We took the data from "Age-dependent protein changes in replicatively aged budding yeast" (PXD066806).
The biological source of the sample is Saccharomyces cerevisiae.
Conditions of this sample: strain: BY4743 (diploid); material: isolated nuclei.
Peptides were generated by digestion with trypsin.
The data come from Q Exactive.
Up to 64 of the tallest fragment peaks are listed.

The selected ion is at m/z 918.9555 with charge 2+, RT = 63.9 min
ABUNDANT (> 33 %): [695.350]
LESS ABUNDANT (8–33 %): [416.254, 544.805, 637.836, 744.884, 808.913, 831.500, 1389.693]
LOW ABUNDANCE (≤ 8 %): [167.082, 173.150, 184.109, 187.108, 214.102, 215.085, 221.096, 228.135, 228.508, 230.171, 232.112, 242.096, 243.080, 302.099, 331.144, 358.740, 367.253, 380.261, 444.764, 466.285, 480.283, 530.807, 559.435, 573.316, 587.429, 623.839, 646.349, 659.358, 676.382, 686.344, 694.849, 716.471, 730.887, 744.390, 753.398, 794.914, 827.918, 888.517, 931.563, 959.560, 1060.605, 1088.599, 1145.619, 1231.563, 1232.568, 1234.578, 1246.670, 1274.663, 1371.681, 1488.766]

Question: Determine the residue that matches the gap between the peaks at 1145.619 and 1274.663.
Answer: Measured gap 129.044 versus residue mass 129.043: a match to glutamate (E).

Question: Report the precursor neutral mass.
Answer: Neutral mass = 2 × (m/z − 1.00728) = 1835.896 Da.

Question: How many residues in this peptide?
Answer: Its length is 13 residues.

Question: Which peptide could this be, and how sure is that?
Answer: [+229.1629]-K[+229.1629]EDGAEGEDVQMA
Confidence: almost certain
Lower-ranked matches: none close

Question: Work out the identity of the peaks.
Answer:
221.096 → y2+
228.135 → int(VQ)
230.171 → whole tag
302.099 → int(EDG)
331.144 → y3-H2O+
544.805 → b6++
559.435 → a1+
573.316 → b7++
587.429 → b1+
637.836 → b8++
686.344 → b9-H2O++
695.350 → b9++
716.471 → b2+
744.884 → b10++
808.913 → b11++
831.500 → b3+
888.517 → b4+
931.563 → a5+
959.560 → b5+
1060.605 → a6+
1088.599 → b6+
1145.619 → b7+
1246.670 → a8+
1274.663 → b8+
1371.681 → b9-H2O+
1389.693 → b9+
1488.766 → b10+